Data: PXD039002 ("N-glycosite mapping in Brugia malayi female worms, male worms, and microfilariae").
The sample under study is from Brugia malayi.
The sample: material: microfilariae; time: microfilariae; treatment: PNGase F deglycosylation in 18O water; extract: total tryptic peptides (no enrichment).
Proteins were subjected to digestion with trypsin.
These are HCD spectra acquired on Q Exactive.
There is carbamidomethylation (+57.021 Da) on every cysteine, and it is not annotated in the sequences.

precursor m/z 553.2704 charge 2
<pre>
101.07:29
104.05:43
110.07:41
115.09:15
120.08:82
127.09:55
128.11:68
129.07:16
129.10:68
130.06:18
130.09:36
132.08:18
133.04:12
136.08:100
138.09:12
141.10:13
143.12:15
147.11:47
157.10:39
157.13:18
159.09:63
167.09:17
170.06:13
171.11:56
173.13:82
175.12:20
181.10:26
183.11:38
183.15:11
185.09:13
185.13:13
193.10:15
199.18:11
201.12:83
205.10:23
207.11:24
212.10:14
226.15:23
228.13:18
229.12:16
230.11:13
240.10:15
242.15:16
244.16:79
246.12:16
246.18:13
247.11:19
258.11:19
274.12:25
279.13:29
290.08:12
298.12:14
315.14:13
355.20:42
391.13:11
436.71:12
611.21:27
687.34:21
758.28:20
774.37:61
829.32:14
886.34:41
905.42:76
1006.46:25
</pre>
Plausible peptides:
1. VTMSWQEPK (99%)
PTMs: none
Molecular formula: C49H76N12O15S
Calculated monoisotopic mass: 1104.5274 Da
Mass error: -1.0 ppm
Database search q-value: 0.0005
From protein: Uncharacterized protein (Bma-dig-1, A0A4E9F4E4)
Position in protein: 1008-1016
Order taken from the database: W5-E7
Peak assignments:
101.07 → immonium Q
104.05 → immonium M
129.10 → y1-H2O
130.09 → y1-NH3
147.11 → y1
159.09 → immonium W
173.13 → a2
183.11 → b2-H2O
201.12 → b2
226.15 → y2-H2O
244.16 → y2
355.20 → y3-H2O
687.34 → y5
774.37 → y6
905.42 → y7
1006.46 → y8